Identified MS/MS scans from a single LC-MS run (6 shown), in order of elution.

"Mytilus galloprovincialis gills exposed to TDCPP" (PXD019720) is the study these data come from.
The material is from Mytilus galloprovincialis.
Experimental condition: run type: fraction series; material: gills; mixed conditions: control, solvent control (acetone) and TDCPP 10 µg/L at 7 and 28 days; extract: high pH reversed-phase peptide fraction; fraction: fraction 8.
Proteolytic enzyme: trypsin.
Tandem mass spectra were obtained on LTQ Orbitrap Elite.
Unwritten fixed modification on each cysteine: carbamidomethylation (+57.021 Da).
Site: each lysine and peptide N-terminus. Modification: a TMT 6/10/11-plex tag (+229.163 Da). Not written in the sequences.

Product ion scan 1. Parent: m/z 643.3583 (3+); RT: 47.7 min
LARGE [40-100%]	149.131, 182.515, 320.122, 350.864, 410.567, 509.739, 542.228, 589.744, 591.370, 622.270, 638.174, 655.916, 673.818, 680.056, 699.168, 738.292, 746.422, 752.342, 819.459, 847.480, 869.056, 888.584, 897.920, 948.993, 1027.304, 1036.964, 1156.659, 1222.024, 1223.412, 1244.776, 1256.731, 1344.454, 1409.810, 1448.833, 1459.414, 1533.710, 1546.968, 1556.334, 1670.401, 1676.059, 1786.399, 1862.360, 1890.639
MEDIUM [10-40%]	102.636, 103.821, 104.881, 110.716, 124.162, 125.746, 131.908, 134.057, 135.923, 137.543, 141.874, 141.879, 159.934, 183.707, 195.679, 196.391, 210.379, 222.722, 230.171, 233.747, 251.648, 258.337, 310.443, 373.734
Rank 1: LSTSQTPHQQTNK
Assignment confidence: 0.90
Calculated mass: 1927.0529 Da | Intensity explained: 7% | Neutral mass: 1927.053 Da
Peaks accounted for:
m/z 230.171: tag ion
m/z 591.370: y3
m/z 746.422: b5
m/z 847.480: b6

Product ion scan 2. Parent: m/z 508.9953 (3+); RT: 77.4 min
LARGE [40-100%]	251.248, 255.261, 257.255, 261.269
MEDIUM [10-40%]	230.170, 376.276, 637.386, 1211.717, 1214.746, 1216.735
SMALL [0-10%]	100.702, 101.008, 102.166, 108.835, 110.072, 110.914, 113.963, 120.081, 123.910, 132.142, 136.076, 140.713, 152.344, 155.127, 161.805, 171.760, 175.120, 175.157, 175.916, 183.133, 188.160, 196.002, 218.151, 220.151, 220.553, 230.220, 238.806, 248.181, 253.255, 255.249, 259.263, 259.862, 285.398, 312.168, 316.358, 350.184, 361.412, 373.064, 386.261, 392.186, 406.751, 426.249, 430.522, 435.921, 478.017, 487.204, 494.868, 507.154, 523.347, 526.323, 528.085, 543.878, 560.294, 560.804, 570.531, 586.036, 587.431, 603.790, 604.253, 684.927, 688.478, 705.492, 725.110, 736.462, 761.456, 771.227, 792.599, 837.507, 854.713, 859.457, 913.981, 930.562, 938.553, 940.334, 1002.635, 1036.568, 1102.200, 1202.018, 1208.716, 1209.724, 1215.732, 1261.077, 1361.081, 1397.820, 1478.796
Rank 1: KTTVNFK
Assignment confidence: 0.90
Calculated mass: 1523.9644 Da | Intensity explained: 14% | Neutral mass: 1523.964 Da
Peaks accounted for:
m/z 120.081: F immonium
m/z 230.170: tag ion
m/z 376.276: y1
m/z 386.261: b3-H2O^2+
m/z 523.347: y2
m/z 587.431: b1
m/z 637.386: y3
m/z 688.478: b2
m/z 736.462: y4
m/z 837.507: y5
m/z 938.553: y6
m/z 1002.635: b5

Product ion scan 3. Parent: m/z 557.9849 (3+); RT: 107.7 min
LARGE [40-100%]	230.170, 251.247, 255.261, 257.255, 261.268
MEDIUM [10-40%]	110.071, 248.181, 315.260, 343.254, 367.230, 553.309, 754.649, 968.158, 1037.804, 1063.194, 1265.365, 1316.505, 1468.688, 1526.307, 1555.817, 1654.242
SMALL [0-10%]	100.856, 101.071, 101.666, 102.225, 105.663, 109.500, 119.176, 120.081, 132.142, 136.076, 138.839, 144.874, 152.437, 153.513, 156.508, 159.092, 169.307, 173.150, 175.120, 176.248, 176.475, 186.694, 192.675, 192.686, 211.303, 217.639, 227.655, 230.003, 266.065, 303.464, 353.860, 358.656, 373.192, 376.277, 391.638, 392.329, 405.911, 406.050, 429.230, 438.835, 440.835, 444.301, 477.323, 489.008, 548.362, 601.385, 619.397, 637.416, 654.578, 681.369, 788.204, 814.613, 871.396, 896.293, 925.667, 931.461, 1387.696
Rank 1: HWQQLMAATK
Assignment confidence: 0.90
Calculated mass: 1670.9332 Da | Intensity explained: 16% | Neutral mass: 1670.933 Da
Peaks accounted for:
m/z 101.071: Q immonium
m/z 110.071: H immonium
m/z 159.092: W immonium
m/z 230.170: tag ion
m/z 367.230: b1
m/z 376.277: y1
m/z 477.323: y2
m/z 548.362: y3
m/z 553.309: b2
m/z 601.385: y4-H2O
m/z 619.397: y4
m/z 681.369: b3

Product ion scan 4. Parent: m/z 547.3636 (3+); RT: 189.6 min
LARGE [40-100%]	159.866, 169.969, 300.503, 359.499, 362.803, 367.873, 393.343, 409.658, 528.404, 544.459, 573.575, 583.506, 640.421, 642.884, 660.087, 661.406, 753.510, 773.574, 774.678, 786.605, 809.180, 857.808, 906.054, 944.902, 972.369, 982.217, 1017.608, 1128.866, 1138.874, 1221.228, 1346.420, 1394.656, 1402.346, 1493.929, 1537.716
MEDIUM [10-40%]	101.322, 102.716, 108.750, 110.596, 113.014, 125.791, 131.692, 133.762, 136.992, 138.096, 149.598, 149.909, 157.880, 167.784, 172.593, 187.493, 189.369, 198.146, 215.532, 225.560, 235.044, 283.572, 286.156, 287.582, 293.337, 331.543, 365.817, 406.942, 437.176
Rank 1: VLPTLILGVEK
Assignment confidence: 0.90
Calculated mass: 1639.0690 Da | Intensity explained: 9% | Neutral mass: 1639.069 Da
Peaks accounted for:
m/z 640.421: b4
m/z 661.406: y4
m/z 753.510: b5

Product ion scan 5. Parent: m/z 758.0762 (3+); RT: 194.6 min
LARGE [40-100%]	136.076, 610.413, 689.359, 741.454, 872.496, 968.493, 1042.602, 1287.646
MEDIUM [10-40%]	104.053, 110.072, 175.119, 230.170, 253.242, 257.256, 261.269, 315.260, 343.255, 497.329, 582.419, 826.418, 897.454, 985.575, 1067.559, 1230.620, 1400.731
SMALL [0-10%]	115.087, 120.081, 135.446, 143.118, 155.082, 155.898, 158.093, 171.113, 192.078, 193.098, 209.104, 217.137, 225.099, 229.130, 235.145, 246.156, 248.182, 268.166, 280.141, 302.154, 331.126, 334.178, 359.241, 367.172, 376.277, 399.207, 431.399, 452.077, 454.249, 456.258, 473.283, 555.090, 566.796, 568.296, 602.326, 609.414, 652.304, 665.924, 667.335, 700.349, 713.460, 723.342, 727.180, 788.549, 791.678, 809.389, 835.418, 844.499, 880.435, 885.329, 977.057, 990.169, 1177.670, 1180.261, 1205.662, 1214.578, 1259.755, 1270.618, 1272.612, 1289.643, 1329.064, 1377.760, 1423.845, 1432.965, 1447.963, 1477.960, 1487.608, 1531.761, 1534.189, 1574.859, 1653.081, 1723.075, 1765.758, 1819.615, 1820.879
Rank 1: LPGIMMLGYVAAHSENLAR
Assignment confidence: 0.99
Calculated mass: 2271.2071 Da | Intensity explained: 82% | Neutral mass: 2271.207 Da
Peaks accounted for:
m/z 104.053: M immonium
m/z 110.072: H immonium
m/z 136.076: Y immonium
m/z 143.118: internal GI-CO
m/z 155.082: internal PG
m/z 158.093: y1-NH3
m/z 171.113: internal GI
m/z 175.119: y1
m/z 209.104: internal AH
m/z 225.099: internal HS
m/z 229.130: y2-NH3
m/z 230.170: tag ion
m/z 246.156: y2
m/z 268.166: internal PGI
m/z 280.141: internal AAH
m/z 302.154: internal GIM
m/z 315.260: a1
m/z 331.126: internal SEN
m/z 334.178: internal LGY
m/z 343.255: b1
m/z 359.241: y3
m/z 367.172: internal AAHS
m/z 399.207: internal PGIM
m/z 456.258: y4-NH3
m/z 473.283: y4
m/z 497.329: b3
m/z 582.419: a4
m/z 602.326: y5
m/z 610.413: b4
m/z 689.359: y6
m/z 713.460: a5
m/z 741.454: b5
m/z 809.389: y7-NH3
m/z 826.418: y7
m/z 844.499: a6
m/z 872.496: b6
m/z 880.435: y8-NH3
m/z 897.454: y8
m/z 968.493: y9
m/z 985.575: b7
m/z 1042.602: b8
m/z 1067.559: y10
m/z 1177.670: a9
m/z 1205.662: b9
m/z 1230.620: y11
m/z 1270.618: y12-NH3
m/z 1287.646: y12
m/z 1400.731: y13
m/z 1531.761: y14

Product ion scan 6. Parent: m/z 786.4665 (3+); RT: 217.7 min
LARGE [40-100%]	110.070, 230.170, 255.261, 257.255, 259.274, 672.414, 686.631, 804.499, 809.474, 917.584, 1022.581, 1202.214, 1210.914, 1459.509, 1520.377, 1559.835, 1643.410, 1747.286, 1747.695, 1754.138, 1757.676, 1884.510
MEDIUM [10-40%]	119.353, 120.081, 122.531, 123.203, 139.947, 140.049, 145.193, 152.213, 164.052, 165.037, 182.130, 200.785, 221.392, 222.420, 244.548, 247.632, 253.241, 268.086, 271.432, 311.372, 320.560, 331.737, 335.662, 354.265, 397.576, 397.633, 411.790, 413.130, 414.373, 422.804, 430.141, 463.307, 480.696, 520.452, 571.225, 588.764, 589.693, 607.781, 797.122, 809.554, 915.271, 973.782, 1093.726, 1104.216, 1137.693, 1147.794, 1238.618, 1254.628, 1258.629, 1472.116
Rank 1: TVLEHFSGLNILDILSK
Assignment confidence: 0.90
Calculated mass: 2356.3772 Da | Intensity explained: 17% | Neutral mass: 2356.378 Da
Peaks accounted for:
m/z 110.070: H immonium
m/z 120.081: F immonium
m/z 230.170: tag ion
m/z 463.307: y2
m/z 672.414: b4
m/z 804.499: y5
m/z 809.474: b5
m/z 917.584: y6